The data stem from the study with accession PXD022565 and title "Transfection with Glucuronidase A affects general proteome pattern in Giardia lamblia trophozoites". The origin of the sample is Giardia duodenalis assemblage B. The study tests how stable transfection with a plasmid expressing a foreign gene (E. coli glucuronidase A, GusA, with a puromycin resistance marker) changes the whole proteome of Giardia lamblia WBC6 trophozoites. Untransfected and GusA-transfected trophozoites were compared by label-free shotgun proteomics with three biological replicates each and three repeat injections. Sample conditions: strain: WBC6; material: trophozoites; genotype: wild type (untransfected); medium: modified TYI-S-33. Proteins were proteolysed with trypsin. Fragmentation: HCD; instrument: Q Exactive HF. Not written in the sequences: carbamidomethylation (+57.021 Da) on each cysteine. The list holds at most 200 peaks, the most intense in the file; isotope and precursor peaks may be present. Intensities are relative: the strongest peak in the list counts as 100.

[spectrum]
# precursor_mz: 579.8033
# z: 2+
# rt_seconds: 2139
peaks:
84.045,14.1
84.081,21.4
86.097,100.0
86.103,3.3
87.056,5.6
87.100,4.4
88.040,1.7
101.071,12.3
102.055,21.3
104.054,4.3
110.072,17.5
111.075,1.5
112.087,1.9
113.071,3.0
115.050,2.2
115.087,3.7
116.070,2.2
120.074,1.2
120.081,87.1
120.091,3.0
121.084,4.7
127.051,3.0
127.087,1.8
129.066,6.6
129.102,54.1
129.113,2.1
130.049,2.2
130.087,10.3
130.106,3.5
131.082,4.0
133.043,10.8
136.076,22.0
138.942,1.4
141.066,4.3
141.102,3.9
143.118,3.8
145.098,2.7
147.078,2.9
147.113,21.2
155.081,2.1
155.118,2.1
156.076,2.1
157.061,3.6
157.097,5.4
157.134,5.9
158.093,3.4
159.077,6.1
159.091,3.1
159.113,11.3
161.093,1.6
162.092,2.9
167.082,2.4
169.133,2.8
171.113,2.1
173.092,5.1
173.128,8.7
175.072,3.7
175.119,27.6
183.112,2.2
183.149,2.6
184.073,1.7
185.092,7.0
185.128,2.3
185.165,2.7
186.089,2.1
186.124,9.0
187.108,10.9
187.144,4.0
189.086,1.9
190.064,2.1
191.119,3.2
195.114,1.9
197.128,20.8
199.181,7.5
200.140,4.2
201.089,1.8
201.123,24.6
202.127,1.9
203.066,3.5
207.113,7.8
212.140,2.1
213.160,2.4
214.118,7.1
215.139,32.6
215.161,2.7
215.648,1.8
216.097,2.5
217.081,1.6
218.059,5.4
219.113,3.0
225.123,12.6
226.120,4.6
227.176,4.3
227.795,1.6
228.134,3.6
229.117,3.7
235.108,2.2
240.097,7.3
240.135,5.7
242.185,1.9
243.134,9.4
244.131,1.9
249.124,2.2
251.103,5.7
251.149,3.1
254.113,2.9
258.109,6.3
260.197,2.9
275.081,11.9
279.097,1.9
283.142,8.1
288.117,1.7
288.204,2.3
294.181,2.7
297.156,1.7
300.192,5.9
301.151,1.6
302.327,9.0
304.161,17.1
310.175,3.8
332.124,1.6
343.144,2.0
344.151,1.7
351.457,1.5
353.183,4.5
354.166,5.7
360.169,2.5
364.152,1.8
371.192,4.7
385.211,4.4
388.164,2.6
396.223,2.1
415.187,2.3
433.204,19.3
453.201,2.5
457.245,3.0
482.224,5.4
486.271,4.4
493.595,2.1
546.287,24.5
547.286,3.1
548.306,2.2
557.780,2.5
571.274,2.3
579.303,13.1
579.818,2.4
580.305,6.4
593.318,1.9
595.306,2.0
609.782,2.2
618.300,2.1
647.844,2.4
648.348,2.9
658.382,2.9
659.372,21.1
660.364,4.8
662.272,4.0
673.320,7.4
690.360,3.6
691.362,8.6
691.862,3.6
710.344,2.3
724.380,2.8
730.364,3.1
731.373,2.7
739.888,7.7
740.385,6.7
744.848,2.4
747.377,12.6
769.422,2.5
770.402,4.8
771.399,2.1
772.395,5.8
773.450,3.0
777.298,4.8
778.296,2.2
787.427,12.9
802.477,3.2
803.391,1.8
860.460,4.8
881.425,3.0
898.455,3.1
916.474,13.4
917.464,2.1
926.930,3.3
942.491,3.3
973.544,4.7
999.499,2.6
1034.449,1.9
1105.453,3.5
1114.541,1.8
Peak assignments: 84.05 immonium E-H2O, 86.10 immonium L/I, 87.10 immonium L/I+i, 101.07 immonium Q, 102.06 a1, 112.09 immonium R-NH3, 129.11 immonium R, 158.09 y1-NH3, 175.12 y1, 215.14 a2, 225.12 b2-H2O, 243.13 b2, 304.16 y2, 353.18 int LEQ-H2O, 354.17 b3-H2O, 371.19 int LEQ, 385.21 y6-H2O^2, 433.20 y3, 482.22 b4-H2O, 546.29 y4, 547.29 y4+i, 595.31 b5-H2O, 659.37 y5, 769.42 y6-H2O, 770.40 y6-NH3, 771.40 y6-NH3+i, 787.43 y6, 898.46 y7-H2O, 916.47 y7
Assignment: ELEQLLEER
Posterior probability: 99%
Alternative assignments: none
Mods: none | Elemental formula: C49H83N13O19 | Precursor mass error: -0.7 ppm | Explained intensity: 31% | Backbone bonds with an ion: 7 of 8 | Order not shown by the fragments: E1-L2
Probably co-isolated: CGGLVSEFYK (2+, m/z 580.28): 147.11 y1, 218.06 b2, 275.08 b3, 310.18 y2, 388.16 b4, 457.25 y3, 673.32 y5, 942.49 y8